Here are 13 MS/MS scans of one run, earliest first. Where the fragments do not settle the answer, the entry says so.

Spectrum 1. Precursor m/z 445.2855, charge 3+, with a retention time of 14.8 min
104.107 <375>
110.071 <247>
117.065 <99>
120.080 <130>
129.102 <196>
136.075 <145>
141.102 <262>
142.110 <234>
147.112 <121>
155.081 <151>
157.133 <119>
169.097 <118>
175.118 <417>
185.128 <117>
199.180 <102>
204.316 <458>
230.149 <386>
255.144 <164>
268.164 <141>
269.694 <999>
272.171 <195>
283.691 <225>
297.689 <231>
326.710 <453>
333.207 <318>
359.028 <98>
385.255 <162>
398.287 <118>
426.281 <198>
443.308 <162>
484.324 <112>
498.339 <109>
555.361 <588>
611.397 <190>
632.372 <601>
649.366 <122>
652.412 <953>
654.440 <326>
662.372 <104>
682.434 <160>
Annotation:
- 120.080: b2-NH3++
- 141.102: int AP-CO
- 155.081: int PG
- 169.097: int AP
- 175.118: y1
- 255.144: y2-NH3
- 268.164: int PGI
- 272.171: y2
- 297.689: b5-NH3++
- 326.710: y6++
- 333.207: b6-NH3++
- 385.255: y3
- 398.287: a4
- 426.281: b4
- 498.339: y4
- 555.361: y5
- 611.397: b5
- 652.412: y6
- 654.440: a6
- 682.434: b6
Candidates:
  RVGLK[Carbamidomethyl]APGIIPR (confidence 75%)
Measured neutral mass: 1332.835 Da

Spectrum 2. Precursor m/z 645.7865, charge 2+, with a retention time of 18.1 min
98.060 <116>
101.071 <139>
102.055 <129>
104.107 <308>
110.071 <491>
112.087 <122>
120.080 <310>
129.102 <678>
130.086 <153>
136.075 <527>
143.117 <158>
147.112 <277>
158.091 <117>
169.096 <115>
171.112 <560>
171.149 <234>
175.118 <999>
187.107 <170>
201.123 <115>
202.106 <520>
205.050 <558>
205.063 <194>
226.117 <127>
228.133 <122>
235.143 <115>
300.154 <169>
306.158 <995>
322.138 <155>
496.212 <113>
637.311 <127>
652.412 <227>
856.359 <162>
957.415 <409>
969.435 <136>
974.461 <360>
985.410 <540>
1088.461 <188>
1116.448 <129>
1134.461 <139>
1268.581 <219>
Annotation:
- 102.055: imm E
- 112.087: imm R-NH3
- 136.075: imm Y
- 143.117: a2
- 158.091: y1-NH3
- 171.112: b2
- 175.118: y1
- 306.158: y2
- 322.138: b3
- 856.359: b7
- 957.415: a8
- 969.435: y7
- 985.410: b8
- 1088.461: a9
- 1116.448: b9
Candidates:
  VAELYEEEMR + a sodium ion in place of a proton (+21.982 Da) (site open) (confidence 90%)
Measured neutral mass: 1289.558 Da

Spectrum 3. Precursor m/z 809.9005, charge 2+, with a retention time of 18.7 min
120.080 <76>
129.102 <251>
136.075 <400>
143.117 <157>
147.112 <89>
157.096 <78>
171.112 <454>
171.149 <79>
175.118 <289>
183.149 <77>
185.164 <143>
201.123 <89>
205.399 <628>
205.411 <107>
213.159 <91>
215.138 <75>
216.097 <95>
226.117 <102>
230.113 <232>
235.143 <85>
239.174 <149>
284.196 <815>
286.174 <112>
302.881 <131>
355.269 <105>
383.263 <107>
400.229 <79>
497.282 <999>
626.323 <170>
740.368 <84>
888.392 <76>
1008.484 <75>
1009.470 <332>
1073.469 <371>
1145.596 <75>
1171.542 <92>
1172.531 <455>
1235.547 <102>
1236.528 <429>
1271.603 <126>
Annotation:
- 136.075: imm Y
- 143.117: a2
- 171.112: b2
- 175.118: y1
- 185.164: int LV-CO
- 213.159: int LV
- 226.117: int PGA
- 284.196: b3
- 355.269: a4
- 383.263: b4
- 400.229: y4
- 497.282: y5
- 626.323: y6
- 888.392: y8
- 1009.470: y10-CH4SO
- 1073.469: y10
- 1172.531: y11-CH4SO
- 1236.528: y11
- 1271.603: y12-CH4SO
Candidates:
  VALVYGQM[Oxidation]N[Deamidated]EPPGAR (confidence 55%)
  VALVYGQ[Deamidated]M[Oxidation]NEPPGAR (confidence 45%)
Measured neutral mass: 1617.786 Da

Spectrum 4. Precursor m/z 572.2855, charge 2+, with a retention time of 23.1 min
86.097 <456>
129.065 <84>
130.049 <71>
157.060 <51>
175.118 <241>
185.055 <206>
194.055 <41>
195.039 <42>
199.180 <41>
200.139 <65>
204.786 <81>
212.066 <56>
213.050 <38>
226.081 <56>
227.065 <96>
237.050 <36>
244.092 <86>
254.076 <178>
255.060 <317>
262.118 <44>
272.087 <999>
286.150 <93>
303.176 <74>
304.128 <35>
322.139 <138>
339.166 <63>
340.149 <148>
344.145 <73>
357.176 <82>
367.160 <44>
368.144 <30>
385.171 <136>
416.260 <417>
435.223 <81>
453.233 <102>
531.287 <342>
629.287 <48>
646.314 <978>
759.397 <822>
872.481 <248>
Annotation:
- 86.097: imm L/I
- 130.049: a1
- 175.118: y1
- 244.092: a2
- 254.076: b2-H2O
- 255.060: b2-NH3
- 272.087: b2
- 286.150: y2-NH3
- 303.176: y2
- 344.145: int IDD
- 357.176: a3
- 367.160: b3-H2O
- 368.144: b3-NH3
- 385.171: b3
- 416.260: y3
- 531.287: y4
- 629.287: y5-NH3
- 646.314: y5
- 759.397: y6
- 872.481: y7
Candidates:
  [Acetyl]-DNLIDDLQR (confidence 60%)
Measured neutral mass: 1142.556 Da

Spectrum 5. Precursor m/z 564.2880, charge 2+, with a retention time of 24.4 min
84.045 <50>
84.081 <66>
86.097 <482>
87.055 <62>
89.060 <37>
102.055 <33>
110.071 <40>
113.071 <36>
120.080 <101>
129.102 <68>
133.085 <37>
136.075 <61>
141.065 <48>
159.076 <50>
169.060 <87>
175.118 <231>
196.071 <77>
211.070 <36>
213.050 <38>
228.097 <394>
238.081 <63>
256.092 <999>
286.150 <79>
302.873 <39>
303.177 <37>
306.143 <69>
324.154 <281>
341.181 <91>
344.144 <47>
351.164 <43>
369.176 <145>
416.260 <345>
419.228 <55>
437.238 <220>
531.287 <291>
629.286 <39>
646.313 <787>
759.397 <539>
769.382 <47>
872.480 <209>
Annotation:
- 84.045: imm Q-NH3
- 86.097: imm L/I
- 87.055: imm N
- 175.118: y1
- 228.097: a2
- 238.081: b2-H2O
- 256.092: b2
- 286.150: y2-NH3
- 303.177: y2
- 341.181: a3
- 344.144: int IDD
- 351.164: b3-H2O
- 369.176: b3
- 416.260: y3
- 531.287: y4
- 629.286: y5-NH3
- 646.313: y5
- 759.397: y6
- 872.480: y7
Candidates:
  [Delta:H(2)C(2)]-DNLIDDLQR (confidence 80%)
Measured neutral mass: 1126.561 Da

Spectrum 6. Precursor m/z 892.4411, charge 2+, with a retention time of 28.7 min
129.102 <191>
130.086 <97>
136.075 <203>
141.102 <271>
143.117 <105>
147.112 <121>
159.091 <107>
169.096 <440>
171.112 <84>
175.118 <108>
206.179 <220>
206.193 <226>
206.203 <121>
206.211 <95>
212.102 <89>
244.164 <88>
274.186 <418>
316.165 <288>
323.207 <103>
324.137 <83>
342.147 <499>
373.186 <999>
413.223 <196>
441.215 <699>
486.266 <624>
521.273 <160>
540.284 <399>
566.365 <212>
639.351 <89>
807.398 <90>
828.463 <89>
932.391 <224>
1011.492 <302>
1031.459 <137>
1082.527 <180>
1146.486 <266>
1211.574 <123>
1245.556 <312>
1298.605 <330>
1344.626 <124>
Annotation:
- 129.102: y1-H2O
- 130.086: y1-NH3
- 141.102: a2
- 143.117: int GL-CO
- 147.112: y1
- 169.096: b2
- 171.112: int GL
- 316.165: b3
- 373.186: b4
- 486.266: b5
- 521.273: y4
- 807.398: y7
- 1011.492: y9
- 1082.527: y10
- 1211.574: y11
- 1298.605: y12
Candidates:
  [Delta:H(2)C(2)]-AAFGLSEAGFNTAC[Carbamidomethyl]LTK (confidence 90%)
Precursor error: +3.7 ppm
Explained intensity: 46%
Bonds covered: 10 of 16
Measured neutral mass: 1782.868 Da

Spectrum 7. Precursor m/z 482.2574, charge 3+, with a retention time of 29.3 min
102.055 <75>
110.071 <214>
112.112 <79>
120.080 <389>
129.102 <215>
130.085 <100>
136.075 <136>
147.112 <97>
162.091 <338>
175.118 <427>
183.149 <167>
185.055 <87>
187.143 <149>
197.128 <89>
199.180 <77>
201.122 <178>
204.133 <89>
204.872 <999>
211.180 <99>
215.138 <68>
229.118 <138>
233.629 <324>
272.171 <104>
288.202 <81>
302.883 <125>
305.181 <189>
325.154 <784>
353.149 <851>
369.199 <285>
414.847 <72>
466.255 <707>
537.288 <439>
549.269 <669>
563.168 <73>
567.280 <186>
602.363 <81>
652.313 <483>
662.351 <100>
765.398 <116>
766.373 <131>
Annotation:
- 110.071: imm H
- 136.075: imm Y
- 162.091: a1
- 175.118: y1
- 187.143: int IT-CO
- 197.128: int IT-H2O
- 201.122: int ID-CO
- 215.138: int IT
- 229.118: int ID
- 233.629: y4++
- 325.154: a2
- 353.149: b2
- 369.199: y3
- 466.255: y4
- 537.288: y5
- 549.269: b4-H2O
- 567.280: b4
- 652.313: y6
- 662.351: b5-H2O
- 765.398: y7
Candidates:
  [Delta:H(2)C(2)]-YYITIIDAPGHR (confidence 90%)
Precursor error: -0.5 ppm
Explained intensity: 67%
Bonds covered: 8 of 11
Measured neutral mass: 1443.750 Da

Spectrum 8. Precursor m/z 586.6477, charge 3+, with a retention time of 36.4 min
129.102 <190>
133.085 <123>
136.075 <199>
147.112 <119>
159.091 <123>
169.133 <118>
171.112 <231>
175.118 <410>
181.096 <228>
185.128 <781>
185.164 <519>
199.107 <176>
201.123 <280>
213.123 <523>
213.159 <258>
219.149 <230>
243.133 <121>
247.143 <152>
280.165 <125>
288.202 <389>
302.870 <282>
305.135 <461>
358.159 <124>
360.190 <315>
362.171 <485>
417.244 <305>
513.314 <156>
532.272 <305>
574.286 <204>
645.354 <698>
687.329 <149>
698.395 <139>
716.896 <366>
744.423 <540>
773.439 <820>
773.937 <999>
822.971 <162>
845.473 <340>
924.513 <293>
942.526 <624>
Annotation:
- 171.112: int PT-CO
- 175.118: y1
- 181.096: int PT-H2O
- 185.128: a2
- 185.164: int VI-CO
- 199.107: int PT
- 201.123: int TV
- 213.123: b2
- 213.159: int VI
- 219.149: int VF-CO
- 243.133: int LE
- 247.143: int VF
- 288.202: y2
- 358.159: int DLE
- 360.190: b3
- 362.171: int FVD
- 417.244: y3
- 532.272: y4
- 574.286: b5
- 645.354: y5
- 744.423: y6
- 845.473: y7
- 924.513: y8-H2O
- 942.526: y8
Candidates:
  [Acetyl]-AVFVDLEPTVIDEIR (confidence 85%)
Precursor error: -2.0 ppm
Explained intensity: 65%
Bonds covered: 11 of 14
Measured neutral mass: 1756.921 Da

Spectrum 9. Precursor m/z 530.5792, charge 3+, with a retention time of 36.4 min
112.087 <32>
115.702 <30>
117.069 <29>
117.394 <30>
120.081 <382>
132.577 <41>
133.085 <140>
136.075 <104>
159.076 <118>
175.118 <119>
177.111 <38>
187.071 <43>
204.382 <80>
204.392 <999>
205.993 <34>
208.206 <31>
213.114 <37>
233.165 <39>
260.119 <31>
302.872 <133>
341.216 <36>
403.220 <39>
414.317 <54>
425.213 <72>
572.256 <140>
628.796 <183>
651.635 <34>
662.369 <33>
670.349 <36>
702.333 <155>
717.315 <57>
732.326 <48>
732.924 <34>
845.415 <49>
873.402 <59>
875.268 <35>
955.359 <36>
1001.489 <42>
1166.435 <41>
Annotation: no ion series assigned
Candidates: no reliable match
Measured neutral mass: 1588.716 Da

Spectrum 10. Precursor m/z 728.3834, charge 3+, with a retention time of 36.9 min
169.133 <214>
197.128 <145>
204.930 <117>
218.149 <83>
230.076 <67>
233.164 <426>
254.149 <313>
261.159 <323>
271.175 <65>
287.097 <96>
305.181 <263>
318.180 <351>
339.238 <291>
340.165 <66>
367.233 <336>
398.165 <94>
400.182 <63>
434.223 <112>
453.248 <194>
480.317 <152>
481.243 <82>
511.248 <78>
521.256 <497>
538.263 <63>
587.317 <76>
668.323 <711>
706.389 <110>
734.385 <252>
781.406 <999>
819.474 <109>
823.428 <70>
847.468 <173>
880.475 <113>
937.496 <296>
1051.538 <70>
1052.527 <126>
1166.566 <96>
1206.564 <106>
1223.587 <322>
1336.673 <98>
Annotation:
- 169.133: int PV-CO
- 197.128: int PV
- 218.149: y2
- 230.076: int NN[Deamidated]
- 233.164: a2
- 254.149: int PVG
- 261.159: b2
- 287.097: int GNN[Deamidated]
- 305.181: y3
- 318.180: b3
- 367.233: int PVGI
- 400.182: int IGNN[Deamidated]
- 434.223: y4
- 453.248: a4
- 480.317: int PVGII
- 481.243: b4
- 521.256: y5
- 668.323: y6
- 706.389: a7
- 734.385: b7
- 781.406: y7
- 819.474: a8
- 847.468: b8
- 880.475: y8
- 937.496: y9
- 1052.527: y10
- 1166.566: y11
- 1206.564: y12-NH3
- 1223.587: y12
- 1336.673: y13
Candidates:
  IFGYPVGIIGNN[Deamidated]GVLFSESAK (confidence 90%)
  IFGYPVGIIGN[Deamidated]NGVLFSESAK (confidence 5%)
Precursor error: -1.2 ppm
Explained intensity: 88%
Bonds covered: 16 of 20
Measured neutral mass: 2182.128 Da

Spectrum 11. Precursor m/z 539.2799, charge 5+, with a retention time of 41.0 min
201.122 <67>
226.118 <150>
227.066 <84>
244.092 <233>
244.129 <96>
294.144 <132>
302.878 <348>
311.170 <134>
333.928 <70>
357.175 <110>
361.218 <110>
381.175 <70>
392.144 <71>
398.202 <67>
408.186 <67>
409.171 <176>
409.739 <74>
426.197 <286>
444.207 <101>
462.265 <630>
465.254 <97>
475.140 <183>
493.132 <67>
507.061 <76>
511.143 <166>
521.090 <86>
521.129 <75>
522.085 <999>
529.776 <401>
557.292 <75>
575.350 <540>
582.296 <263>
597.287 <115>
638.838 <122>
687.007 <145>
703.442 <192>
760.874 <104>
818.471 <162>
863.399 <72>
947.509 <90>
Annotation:
- 201.122: b2
- 244.092: int QD
- 244.129: int DK
- 311.170: b3-H2O
- 357.175: int LQD
- 361.218: y3
- 409.739: y7++
- 426.197: b4-H2O
- 444.207: b4
- 462.265: y4
- 465.254: y8-H2O++
- 529.776: y9-H2O++
- 557.292: b5
- 575.350: y5
- 582.296: y10++
- 638.838: y11++
- 703.442: y6
- 760.874: y13++
- 818.471: y7
- 947.509: y8
Candidates:
  SLQDIIAILGM[Oxidation]DELSEEDKLTVSR as its M+1 isotope (confidence 99%)
Explained intensity: 55%
Bonds covered: 12 of 23
Measured neutral mass: 2691.363 Da (M+1 peak)

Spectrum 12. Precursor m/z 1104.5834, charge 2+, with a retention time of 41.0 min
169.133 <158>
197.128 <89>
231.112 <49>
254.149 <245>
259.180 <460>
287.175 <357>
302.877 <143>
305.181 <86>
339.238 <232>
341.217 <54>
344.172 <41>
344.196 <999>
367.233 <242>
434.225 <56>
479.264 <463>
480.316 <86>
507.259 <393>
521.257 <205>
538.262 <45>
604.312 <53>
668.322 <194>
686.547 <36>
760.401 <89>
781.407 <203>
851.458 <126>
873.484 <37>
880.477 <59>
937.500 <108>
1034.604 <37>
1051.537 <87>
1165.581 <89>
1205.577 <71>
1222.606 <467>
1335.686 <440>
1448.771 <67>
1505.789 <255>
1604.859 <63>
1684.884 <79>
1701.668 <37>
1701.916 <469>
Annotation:
- 169.133: int PV-CO
- 197.128: int PV
- 254.149: int PVG
- 259.180: a2
- 287.175: b2
- 305.181: y3
- 341.217: int GIIG
- 344.196: b3
- 367.233: int PVGI
- 434.225: y4
- 479.264: a4
- 480.316: int PVGII
- 507.259: b4
- 521.257: y5
- 604.312: b5
- 668.322: y6
- 760.401: b7
- 781.407: y7
- 851.458: y17++
- 873.484: b8
- 880.477: y8
- 937.500: y9
- 1051.537: y10
- 1165.581: y11
- 1205.577: y12-NH3
- 1222.606: y12
- 1335.686: y13
- 1448.771: y14
- 1505.789: y15
- 1604.859: y16
- 1684.884: y17-NH3
- 1701.916: y17
Candidates:
  [Delta:H(2)C(2)]-IFGYPVGIIGNNGVLFSESAK (confidence 90%)
Precursor error: -4.7 ppm
Explained intensity: 92%
Bonds covered: 17 of 20
Measured neutral mass: 2207.152 Da

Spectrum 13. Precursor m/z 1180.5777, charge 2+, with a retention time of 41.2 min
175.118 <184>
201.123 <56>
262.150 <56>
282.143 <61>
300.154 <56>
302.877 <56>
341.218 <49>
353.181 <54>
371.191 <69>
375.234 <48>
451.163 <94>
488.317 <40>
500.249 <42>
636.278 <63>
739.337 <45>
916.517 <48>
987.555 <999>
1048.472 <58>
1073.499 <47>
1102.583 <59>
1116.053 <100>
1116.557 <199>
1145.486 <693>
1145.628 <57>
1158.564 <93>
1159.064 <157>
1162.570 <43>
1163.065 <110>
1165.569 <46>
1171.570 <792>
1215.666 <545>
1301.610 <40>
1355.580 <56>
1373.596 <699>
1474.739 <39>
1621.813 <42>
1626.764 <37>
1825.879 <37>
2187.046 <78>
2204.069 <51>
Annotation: no ion series assigned
Candidates: unknown
Measured neutral mass: 2359.141 Da

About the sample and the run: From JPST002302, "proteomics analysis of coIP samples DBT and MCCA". The sample was prepared from Mus musculus. The sample: genotype: wild type; treatment: anti-MCCA antibody pull-down. Protease used: trypsin. Spectra from Q Exactive, fragmentation method HCD.